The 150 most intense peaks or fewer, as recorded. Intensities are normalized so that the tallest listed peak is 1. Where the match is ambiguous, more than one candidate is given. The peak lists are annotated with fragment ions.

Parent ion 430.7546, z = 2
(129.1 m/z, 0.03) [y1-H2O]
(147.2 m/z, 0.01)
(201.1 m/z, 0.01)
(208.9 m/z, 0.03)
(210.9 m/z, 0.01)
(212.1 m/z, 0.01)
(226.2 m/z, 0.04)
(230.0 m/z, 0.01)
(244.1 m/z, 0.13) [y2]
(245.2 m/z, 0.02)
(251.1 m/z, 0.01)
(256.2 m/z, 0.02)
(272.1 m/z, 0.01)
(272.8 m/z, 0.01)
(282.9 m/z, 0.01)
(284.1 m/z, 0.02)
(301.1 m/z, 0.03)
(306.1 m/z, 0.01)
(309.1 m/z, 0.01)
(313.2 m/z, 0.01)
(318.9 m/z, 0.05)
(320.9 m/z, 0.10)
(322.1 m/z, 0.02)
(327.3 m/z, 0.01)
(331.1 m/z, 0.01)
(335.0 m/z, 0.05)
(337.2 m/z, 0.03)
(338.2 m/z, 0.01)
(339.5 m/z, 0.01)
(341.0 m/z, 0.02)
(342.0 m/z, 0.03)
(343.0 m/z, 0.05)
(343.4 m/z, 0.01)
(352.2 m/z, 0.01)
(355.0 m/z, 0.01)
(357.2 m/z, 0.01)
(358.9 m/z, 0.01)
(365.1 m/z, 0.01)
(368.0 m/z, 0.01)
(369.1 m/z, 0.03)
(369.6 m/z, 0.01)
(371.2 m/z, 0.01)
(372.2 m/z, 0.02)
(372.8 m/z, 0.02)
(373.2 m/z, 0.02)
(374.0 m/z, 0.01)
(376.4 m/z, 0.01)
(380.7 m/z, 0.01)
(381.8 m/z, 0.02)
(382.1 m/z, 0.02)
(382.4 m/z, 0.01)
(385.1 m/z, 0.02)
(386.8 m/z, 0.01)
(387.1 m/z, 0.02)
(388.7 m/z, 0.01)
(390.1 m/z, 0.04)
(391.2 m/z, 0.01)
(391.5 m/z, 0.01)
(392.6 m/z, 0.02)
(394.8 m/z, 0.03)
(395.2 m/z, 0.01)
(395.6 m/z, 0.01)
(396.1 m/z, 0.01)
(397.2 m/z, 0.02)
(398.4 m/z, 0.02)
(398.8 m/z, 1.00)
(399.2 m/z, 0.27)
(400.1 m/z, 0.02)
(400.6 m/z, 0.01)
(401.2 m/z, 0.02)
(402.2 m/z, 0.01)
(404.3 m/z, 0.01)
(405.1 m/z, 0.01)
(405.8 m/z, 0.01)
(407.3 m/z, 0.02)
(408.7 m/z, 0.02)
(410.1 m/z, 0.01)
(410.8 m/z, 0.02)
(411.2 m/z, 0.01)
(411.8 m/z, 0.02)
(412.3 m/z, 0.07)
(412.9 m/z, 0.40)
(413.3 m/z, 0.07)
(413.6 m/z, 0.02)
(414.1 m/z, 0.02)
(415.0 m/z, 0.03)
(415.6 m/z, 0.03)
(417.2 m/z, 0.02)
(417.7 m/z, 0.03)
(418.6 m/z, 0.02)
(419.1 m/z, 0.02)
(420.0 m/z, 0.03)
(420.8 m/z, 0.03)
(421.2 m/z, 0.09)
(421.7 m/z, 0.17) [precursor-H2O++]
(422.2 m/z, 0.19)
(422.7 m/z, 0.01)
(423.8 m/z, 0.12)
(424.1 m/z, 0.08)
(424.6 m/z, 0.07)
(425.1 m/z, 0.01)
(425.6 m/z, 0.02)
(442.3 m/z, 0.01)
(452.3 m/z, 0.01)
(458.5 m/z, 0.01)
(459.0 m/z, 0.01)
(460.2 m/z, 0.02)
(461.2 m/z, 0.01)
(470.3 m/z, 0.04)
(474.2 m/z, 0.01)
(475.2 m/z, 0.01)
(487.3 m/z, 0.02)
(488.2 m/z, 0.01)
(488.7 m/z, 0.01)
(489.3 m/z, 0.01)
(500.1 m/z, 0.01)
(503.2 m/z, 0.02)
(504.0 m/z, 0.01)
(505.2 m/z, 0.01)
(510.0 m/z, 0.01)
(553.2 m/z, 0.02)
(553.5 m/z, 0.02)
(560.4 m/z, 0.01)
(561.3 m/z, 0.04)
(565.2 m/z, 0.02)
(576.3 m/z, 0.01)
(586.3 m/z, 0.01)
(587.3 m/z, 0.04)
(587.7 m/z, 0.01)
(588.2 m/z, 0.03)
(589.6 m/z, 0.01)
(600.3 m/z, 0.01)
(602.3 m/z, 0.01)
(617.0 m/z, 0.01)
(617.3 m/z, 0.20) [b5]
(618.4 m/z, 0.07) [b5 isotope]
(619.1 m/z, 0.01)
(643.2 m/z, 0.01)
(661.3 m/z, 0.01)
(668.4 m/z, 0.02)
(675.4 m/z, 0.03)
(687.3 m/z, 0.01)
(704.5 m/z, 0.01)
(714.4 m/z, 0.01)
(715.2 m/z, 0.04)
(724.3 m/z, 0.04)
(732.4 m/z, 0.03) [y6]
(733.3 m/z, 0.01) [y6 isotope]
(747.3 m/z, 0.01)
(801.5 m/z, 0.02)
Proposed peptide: KTKC[Carbamidomethyl]VPK [85%]
Calculated monoisotopic mass: 859.4950 Da; Precursor mass error: -0.4 ppm; Bond coverage: 2 of 6; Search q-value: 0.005; From protein: Phosphatidylinositol 3-kinase C2 domain-containing subunit gamma (Pik3c2g, O70167); Location: 1441-1447; Precursor neutral mass: 859.495 Da; Residues the ladder does not order: T2-V5, P6-K7

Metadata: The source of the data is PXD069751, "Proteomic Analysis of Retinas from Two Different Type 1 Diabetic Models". The sample analysed here came from Mus musculus. Proteins were digested with trypsin. The peptide ions were fragmented by CID; the mass spectrometer was Orbitrap Eclipse. Fragment m/z values are accurate only to about 0.5.